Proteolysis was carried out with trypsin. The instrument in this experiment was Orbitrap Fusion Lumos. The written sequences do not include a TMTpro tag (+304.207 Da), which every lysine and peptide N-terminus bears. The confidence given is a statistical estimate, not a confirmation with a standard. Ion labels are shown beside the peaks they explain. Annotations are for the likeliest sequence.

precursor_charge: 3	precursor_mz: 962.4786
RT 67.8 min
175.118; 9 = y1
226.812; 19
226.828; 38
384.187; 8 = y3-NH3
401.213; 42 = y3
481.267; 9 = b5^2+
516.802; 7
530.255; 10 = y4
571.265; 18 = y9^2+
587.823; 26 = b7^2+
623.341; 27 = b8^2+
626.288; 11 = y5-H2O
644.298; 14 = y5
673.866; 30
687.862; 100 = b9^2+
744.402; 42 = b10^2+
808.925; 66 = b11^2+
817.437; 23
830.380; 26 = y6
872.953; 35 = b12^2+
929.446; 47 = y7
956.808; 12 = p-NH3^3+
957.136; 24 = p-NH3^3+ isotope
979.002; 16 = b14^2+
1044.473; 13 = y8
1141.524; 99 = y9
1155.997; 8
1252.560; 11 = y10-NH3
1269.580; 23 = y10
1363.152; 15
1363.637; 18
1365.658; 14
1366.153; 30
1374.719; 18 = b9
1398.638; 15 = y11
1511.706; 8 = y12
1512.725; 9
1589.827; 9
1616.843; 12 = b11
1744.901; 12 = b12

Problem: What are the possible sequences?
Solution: ERLEEVNAELEQPDVWNEPER
Match confidence: high

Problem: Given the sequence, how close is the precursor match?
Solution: Calculated m/z: 962.4794; error: -0.8 ppm.

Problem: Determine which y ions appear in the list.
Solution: y1, y3, y4, y5, y6, y7, y8, y9, y10, y11 and y12.